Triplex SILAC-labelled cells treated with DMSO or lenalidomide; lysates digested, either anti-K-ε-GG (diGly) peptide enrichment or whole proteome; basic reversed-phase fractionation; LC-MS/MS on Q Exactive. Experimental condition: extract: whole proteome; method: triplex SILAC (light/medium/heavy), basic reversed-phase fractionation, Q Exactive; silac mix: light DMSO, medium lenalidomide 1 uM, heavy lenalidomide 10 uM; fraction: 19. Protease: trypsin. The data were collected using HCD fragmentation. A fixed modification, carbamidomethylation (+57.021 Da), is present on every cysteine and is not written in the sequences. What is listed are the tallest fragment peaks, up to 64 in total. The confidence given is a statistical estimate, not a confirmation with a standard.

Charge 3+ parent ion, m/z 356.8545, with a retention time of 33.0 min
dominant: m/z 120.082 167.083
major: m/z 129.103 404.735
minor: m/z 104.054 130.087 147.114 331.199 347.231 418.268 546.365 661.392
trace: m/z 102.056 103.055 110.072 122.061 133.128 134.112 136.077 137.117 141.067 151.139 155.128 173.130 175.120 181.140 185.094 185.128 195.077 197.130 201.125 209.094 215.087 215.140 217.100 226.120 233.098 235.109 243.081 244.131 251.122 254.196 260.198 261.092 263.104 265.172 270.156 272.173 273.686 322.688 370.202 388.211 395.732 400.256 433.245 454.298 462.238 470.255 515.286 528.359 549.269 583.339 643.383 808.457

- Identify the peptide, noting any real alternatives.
  EMFDKASLK (99%)

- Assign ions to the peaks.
  102.056 a1, 104.054 imm. M, 120.082 imm. F, 129.103 y1-H2O, 130.087 y1-NH3, 147.114 y1, 201.125 y4-NH3++, 233.098 a2, 235.109 internal FD-CO, 243.081 b2-H2O, 244.131 internal DK, 260.198 y2, 261.092 b2, 263.104 internal FD, 265.172 y5-NH3++, 273.686 y5++, 322.688 y6-NH3++, 331.199 y6++, 347.231 y3, 395.732 y7-H2O++, 400.256 y4-H2O, 404.735 y7++, 418.268 y4, 462.238 internal FDKA, 470.255 y8++, 528.359 y5-H2O, 546.365 y5, 643.383 y6-H2O, 661.392 y6, 808.457 y7